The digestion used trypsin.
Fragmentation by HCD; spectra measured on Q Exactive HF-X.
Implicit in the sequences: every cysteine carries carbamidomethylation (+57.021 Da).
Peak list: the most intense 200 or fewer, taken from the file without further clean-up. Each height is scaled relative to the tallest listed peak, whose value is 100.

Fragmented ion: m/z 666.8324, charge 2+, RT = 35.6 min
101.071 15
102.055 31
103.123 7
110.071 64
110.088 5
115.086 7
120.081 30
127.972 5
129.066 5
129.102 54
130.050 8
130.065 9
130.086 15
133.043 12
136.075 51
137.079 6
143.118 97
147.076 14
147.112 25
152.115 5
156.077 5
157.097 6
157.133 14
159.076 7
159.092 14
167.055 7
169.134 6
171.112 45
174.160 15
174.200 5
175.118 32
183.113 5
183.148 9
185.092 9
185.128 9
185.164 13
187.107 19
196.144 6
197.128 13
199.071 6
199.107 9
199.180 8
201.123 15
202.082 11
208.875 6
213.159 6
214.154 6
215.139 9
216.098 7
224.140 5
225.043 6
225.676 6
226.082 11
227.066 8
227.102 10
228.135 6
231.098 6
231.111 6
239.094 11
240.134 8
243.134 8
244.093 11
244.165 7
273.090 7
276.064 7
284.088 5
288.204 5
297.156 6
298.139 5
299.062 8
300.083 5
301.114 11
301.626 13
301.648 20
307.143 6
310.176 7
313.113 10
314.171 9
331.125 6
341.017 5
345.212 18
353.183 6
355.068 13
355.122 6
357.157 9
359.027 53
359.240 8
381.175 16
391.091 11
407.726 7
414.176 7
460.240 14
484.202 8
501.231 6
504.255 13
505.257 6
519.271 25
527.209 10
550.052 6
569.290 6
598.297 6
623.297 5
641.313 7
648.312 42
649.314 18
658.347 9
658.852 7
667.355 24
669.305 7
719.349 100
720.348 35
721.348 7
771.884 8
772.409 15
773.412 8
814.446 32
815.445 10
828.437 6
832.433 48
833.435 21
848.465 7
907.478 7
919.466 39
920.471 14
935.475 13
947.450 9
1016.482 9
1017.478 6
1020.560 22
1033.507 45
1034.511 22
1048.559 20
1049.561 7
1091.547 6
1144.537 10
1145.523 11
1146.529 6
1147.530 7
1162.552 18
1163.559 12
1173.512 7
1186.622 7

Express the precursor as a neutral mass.
1331.650 Da, i.e. (m/z − 1.00728) × 2.

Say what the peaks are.
immonium E: 102.055
immonium C(cam): 133.043
a(2): 143.118
b(2): 171.112
y(1): 175.118
y(2): 288.204
int. ENS-H2O: 313.113
int. LAE: 314.171
int. ENS: 331.125
y(3): 359.240
y(8)(2+): 460.240
b(5)-NH3: 484.202
b(5): 501.231
y(4): 519.271
y(5): 648.312
y(5) iso1: 649.314
y(6): 719.349
y(6) iso1: 720.348
y(6) iso2: 721.348
y(7): 832.433
y(7) iso1: 833.435
y(8): 919.466
y(8) iso1: 920.471
y(9)-NH3: 1016.482
y(9)-NH3 iso1: 1017.478
y(9): 1033.507
y(9) iso1: 1034.511
y(10)-H2O: 1144.537
y(10)-NH3: 1145.523
y(10)-NH3 iso1: 1146.529
y(10)-NH3 iso2: 1147.530
y(10): 1162.552
y(10) iso1: 1163.559

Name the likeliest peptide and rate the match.
GLENSLAECALR
Probability: 99%
Further peaks fit a co-eluting peptide: RPVAFSNYIHPVCLPTK, 3+, precursor 667.02. Ions: y(1) 147.112, y(3) 345.212, b(7) 772.409, y(7) 814.446, b(8) 935.475, b(9) 1048.559